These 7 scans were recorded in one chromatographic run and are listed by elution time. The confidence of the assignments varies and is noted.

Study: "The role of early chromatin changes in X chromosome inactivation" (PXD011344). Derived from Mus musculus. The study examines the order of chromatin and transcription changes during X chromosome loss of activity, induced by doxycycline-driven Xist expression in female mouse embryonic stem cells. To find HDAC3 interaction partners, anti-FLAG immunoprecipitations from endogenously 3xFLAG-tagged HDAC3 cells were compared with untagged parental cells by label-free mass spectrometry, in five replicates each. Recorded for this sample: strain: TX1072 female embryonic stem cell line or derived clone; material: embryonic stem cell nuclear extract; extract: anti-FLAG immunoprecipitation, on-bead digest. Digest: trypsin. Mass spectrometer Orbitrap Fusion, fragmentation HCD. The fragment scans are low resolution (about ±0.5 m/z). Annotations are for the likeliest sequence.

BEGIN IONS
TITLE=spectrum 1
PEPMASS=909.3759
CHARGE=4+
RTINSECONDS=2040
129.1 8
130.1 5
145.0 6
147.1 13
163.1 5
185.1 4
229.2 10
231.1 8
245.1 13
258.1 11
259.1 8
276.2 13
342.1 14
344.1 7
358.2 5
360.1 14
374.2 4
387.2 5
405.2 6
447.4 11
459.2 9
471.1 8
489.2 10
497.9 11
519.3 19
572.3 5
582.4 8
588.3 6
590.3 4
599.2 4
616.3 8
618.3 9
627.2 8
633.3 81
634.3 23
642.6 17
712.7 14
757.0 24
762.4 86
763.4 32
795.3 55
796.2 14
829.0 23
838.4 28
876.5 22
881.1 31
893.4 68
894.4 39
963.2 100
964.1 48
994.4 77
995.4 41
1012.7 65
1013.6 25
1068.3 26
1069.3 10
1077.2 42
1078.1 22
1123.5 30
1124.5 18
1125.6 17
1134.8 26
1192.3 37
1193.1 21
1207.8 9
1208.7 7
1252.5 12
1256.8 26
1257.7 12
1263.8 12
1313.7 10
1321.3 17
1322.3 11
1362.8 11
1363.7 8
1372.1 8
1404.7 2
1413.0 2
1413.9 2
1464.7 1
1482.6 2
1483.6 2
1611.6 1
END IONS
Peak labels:
129.1 → y1-H2O
145.0 → b2
147.1 → y1
258.1 → y2-H2O
276.2 → y2
387.2 → y3-H2O
405.2 → y3
447.4 → y7++ or b8-H2O++
497.9 → y8++
519.3 → y4
572.3 → b16-H3PO4+++
582.4 → b10++
616.3 → y5-NH3
627.2 → y10++
633.3 → y5
634.3 → y5 iso1
642.6 → b17+++
757.0 → b20+++
762.4 → y6
763.4 → y6 iso1
795.3 → b21+++
829.0 → b15-H3PO4++
838.4 → b22+++
881.1 → b23+++
893.4 → y7
894.4 → y7 iso1
963.2 → b17++
994.4 → y8
995.4 → y8 iso1
1012.7 → b18++
1077.2 → b19++
1123.5 → y9
1124.5 → y9 iso1
1134.8 → b20++
1192.3 → b21++
1207.8 → b22-H3PO4++
1252.5 → y10
1256.8 → b22++
1321.3 → b23++
1362.8 → y23++ or b24-H2O++
1413.0 → y24++
1482.6 → y12
1483.6 → y12 iso1
1611.6 → y13
Candidate sequences:
* SGSS(+79.97)PKWTHDKYQGDGIVEDDEETMENNEEK	moderate
* SGS(+79.97)SPKWTHDKYQGDGIVEDDEETMENNEEK	very weak
Too few site-determining ions to place the modification firmly.

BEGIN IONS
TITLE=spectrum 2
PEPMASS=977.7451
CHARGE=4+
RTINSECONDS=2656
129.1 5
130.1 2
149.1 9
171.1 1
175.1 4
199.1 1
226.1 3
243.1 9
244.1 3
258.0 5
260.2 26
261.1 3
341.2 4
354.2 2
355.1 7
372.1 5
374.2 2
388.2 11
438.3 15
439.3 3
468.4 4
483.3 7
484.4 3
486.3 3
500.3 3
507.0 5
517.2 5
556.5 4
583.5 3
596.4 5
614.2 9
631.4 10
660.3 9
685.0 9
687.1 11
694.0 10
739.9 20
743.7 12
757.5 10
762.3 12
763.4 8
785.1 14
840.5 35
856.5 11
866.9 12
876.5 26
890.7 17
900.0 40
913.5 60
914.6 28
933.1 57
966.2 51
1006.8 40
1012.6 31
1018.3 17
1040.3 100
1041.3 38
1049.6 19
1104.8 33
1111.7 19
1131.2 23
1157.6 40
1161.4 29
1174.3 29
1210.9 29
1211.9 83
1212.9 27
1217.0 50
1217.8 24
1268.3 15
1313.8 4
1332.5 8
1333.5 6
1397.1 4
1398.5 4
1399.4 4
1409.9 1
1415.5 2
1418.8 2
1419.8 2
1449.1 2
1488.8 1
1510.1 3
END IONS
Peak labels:
129.1 → y1-H2O
243.1 → b2-NH3
260.2 → b2
341.2 → y3
388.2 → b3
438.3 → y4
439.3 → y4 iso1
500.3 → b4-NH3
507.0 → y9++
517.2 → b4
556.5 → y10++
614.2 → b5-NH3
631.4 → b5
687.1 → b11++
694.0 → y18+++
743.7 → b12++
757.5 → y6
762.3 → b6
856.5 → y7
876.5 → b21+++
900.0 → b22+++
913.5 → y8
914.6 → y8 iso1
933.1 → b23+++
966.2 → b24+++
1006.8 → y26+++
1012.6 → y9
1040.3 → y18++
1049.6 → y27+++
1104.8 → y19++
1111.7 → y10
1131.2 → y29+++
1157.6 → b29+++
1161.4 → y20++
1174.3 → y30+++
1210.9 → y11 or y31-H2O+++
1211.9 → y21++
1217.0 → y31+++
1268.3 → y22++
1313.8 → b21++
1332.5 → y23++
1418.8 → y13
1419.8 → y13 iso1
Candidate sequences:
* MQQENMKPQEQLTLEPYERDHAVVVGVYRPPPK selected as M+1	weak
* MQQENMKPQEQ(+0.98)LTLEPYERDHAVVVGVYRPPPK	very weak
* MQQENMKPQ(+0.98)EQLTLEPYERDHAVVVGVYRPPPK	very weak

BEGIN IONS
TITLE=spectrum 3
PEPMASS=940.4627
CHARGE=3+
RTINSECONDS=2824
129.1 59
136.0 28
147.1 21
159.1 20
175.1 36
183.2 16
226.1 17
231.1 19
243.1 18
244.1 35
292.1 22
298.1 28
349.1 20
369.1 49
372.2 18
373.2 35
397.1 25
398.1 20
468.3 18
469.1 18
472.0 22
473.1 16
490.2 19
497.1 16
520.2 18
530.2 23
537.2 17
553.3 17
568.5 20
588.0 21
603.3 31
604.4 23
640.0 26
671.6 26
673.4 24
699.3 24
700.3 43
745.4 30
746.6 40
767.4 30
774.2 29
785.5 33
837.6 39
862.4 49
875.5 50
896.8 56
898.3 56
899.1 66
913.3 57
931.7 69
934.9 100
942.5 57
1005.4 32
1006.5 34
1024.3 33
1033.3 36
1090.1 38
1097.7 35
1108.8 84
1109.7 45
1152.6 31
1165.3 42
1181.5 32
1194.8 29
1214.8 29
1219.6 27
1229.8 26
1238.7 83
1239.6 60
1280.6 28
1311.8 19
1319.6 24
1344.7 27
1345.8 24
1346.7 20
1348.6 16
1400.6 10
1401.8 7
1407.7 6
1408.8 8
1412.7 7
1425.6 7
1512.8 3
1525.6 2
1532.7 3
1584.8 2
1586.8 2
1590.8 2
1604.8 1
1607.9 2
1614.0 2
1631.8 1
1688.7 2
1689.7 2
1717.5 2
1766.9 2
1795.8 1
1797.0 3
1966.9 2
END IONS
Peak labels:
129.1 → y1-H2O
136.0 → imm Y
147.1 → y1
226.1 → b2-H2O
244.1 → b2
373.2 → y3
490.2 → b4
520.2 → y4
603.3 → b5
700.3 → y12++
767.4 → b20+++
862.4 → b15-H2O++
898.3 → y16++
1006.5 → b8-NH3
1108.8 → y19++
1165.3 → y20++
1584.8 → y14
1586.8 → b14-H2O
1604.8 → b14
1795.8 → y16
Candidate sequences:
* KDFVIYQEPNVSPSHVTENNFPEK selected as M+1	moderate

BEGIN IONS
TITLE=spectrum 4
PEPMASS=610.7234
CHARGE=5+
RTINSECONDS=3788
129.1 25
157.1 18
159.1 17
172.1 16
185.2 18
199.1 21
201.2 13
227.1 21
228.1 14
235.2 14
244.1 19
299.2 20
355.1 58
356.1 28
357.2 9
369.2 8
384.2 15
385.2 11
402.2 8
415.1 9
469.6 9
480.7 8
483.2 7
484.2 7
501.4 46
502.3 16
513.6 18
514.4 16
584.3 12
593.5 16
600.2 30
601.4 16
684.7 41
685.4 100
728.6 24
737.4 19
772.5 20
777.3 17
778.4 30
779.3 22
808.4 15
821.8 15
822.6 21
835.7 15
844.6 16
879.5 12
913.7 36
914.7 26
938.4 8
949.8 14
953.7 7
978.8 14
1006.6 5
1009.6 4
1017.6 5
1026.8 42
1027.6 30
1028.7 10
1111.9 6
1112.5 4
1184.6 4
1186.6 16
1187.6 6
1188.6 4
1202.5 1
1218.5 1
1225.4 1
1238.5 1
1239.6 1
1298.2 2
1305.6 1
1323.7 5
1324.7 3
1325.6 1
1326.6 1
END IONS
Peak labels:
129.1 → y1-H2O
227.1 → b2-NH3
244.1 → b2
384.2 → b4-H2O
402.2 → b4
480.7 → y8++
483.2 → b5-H2O
484.2 → b5-NH3
501.4 → b5
502.3 → b5 iso1
600.2 → b6
684.7 → y18+++
835.7 → y14++ or b23+++
913.7 → y16++
1017.6 → y18-H2O++
1026.8 → y18++
1111.9 → y20++
1186.6 → y10
1187.6 → y10 iso1
1323.7 → y11
1324.7 → y11 iso1
Candidate sequences:
* DQSAVVVQGLPEGVAFKHPEHYDLATLK selected as M+1	strong

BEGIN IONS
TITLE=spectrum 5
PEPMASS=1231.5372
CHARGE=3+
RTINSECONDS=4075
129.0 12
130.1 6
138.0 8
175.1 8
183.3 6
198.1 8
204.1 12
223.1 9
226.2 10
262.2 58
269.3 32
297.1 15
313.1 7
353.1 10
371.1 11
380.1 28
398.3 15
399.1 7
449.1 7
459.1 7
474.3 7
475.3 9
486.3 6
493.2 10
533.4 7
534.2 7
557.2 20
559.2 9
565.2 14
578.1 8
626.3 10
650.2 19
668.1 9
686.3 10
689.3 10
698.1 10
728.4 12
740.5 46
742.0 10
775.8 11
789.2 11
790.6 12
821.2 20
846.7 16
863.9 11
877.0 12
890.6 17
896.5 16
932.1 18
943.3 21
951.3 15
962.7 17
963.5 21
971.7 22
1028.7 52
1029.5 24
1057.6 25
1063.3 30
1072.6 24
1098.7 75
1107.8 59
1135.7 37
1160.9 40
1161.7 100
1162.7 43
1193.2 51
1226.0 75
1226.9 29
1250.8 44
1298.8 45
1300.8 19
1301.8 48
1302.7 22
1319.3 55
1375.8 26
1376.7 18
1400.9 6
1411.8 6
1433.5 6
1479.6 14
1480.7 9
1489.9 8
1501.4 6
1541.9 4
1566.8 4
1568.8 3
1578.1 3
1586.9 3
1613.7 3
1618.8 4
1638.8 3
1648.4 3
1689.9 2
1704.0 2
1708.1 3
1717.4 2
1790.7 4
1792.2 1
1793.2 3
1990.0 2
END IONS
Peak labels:
175.1 → y1
198.1 → a3
226.2 → b3
262.2 → y2
297.1 → b4
380.1 → b5-H2O
398.3 → b5
565.2 → y5
686.3 → b19+++
728.4 → y6
740.5 → y13++
775.8 → y14++
790.6 → b15++
890.6 → b17++
943.3 → b10
1028.7 → b19++
1057.6 → y19++
1098.7 → b21-H2O++
1107.8 → b21++
1135.7 → y20++
1193.2 → y21++
1226.0 → p-H2O+++
1250.8 → y22++
1319.3 → y23++
1375.8 → y24++
1433.5 → y25++
1479.6 → y13
1480.7 → y13 iso1
1489.9 → y26++
1648.4 → y29++
1689.9 → y30-H2O++
Candidate sequences:
* AD(-18.01)GATSDDLDLHDDRLSYLSAPGSEYSMYSTDSR	moderate

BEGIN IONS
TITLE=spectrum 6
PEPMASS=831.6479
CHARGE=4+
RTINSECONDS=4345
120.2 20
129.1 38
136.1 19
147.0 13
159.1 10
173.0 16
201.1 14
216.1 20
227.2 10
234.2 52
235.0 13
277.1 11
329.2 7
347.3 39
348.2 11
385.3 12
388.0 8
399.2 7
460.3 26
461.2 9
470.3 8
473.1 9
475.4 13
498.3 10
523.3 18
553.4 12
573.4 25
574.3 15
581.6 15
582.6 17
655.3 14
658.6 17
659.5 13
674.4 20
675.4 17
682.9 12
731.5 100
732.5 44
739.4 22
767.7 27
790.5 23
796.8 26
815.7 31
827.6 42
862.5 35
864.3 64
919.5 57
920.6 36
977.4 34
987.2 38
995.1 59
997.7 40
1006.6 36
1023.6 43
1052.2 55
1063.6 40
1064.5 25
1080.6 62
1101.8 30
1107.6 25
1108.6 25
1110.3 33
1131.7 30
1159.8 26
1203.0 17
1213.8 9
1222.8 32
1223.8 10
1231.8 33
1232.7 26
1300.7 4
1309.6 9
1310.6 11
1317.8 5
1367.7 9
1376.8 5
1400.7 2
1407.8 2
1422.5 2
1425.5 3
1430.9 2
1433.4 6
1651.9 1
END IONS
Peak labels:
120.2 → imm F
129.1 → y1-H2O
147.0 → y1
173.0 → b3++
216.1 → y2-H2O
234.2 → y2
329.2 → y3-H2O
347.3 → y3
460.3 → y4
461.2 → y4 iso1
553.4 → b10++
573.4 → y5
581.6 → b11++
655.3 → b12++
674.4 → y6
682.9 → b19+++
731.5 → y7
732.5 → y7 iso1
827.6 → p-H2O++++
862.5 → y8
864.3 → b8
919.5 → y9
920.6 → y9 iso1
977.4 → b9
995.1 → b18++
1006.6 → y10
1023.6 → b19++
1052.2 → b20++
1063.6 → y11
1064.5 → y11 iso1
1080.6 → b21++
1110.3 → y23++
1159.8 → b23++
1203.0 → b24++
1222.8 → b25-H2O++
1231.8 → b25++
1309.6 → b12
1317.8 → y15-H2O
1425.5 → y29++
1651.9 → b15
Candidate sequences:
* KESESCD(-18.01)CLQGFQLTHSLGGGTGSGMGTLLISK	very weak
* KESES(-18.01)CDCLQGFQLTHSLGGGTGSGMGTLLISK	very weak
* KESE(-18.01)SCDCLQGFQLTHSLGGGTGSGMGTLLISK	very weak
* KES(-18.01)ESCDCLQGFQLTHSLGGGTGSGMGTLLISK	very weak
Too few site-determining ions to place the modification firmly.

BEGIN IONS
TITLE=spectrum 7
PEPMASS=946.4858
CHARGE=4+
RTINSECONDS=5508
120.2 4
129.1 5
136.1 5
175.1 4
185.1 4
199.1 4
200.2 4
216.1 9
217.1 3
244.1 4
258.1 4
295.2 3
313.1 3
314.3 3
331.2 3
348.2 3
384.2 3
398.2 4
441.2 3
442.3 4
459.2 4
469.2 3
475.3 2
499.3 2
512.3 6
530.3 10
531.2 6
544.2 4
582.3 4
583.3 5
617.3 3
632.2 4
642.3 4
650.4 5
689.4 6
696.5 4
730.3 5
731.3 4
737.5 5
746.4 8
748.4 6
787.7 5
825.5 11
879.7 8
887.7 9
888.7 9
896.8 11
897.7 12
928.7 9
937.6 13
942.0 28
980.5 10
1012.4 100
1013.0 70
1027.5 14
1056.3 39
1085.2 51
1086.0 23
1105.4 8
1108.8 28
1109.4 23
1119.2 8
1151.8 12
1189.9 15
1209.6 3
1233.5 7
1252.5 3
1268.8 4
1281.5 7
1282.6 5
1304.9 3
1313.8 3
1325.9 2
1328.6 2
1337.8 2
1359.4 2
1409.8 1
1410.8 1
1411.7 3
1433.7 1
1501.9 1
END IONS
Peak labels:
120.2 → imm F
175.1 → y1
199.1 → b2-NH3
216.1 → b2
313.1 → b3-H2O
331.2 → b3
441.2 → b4-H2O
459.2 → b4
512.3 → b5-H2O
530.3 → b5
582.3 → y5-NH3
617.3 → b6
730.3 → b7-H2O
748.4 → b7
887.7 → y16++
980.5 → y27+++
1012.4 → y18++
1056.3 → y19++
1085.2 → y30+++
1151.8 → y32+++
1189.9 → y33+++
Candidate sequences:
* NTDQASMPDNTAAQKVSHLLGIN(+0.98)VTDFTRGILTPR	weak